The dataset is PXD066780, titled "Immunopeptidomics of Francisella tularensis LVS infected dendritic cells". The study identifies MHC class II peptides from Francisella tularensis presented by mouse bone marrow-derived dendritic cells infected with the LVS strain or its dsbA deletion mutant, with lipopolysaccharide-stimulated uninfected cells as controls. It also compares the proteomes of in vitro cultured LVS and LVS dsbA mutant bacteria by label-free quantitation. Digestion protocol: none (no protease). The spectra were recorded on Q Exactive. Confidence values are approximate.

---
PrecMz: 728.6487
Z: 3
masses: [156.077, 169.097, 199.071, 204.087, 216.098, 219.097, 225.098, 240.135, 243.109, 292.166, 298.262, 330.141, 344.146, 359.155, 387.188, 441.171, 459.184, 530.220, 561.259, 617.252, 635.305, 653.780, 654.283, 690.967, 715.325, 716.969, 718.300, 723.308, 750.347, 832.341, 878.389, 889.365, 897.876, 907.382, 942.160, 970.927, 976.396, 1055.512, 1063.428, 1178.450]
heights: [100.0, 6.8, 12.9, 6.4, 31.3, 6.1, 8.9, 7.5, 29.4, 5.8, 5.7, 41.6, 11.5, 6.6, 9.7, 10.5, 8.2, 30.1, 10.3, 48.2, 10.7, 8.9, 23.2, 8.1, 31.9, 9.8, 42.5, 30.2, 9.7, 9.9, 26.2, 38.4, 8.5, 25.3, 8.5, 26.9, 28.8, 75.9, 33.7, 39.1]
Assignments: 156.077 y1 +H, 243.109 y2 +S, 330.141 y3 +S, 459.184 y4 +E, 530.220 y5 +A, 617.252 y6 +S, 718.300 y7 +T, 832.341 y8 +N, 889.365 y9 +G, 976.396 y10 +S, 1063.428 y11 +S, 1178.450 y12 +D, 653.780 y13++ +K, 970.927 y18++, 715.325 b6, 878.389 b7 +Y, 561.259 b9++ +KD, 225.098 y2-H2O, 441.171 y4-H2O, 897.876 y17-H2O++, 216.098 a2, 292.166 internal-YK, 344.146 internal-DDL, 359.155 internal-KDD
Peptide call: NEKDDLYKDSSGNTSAESSH - 99%
Mods: none | Calculated monoisotopic mass: 2182.9251 Da | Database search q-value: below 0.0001 | Precursor neutral mass: 2182.924 Da | Residues whose order the peaks leave open: N1-E2, K3-L6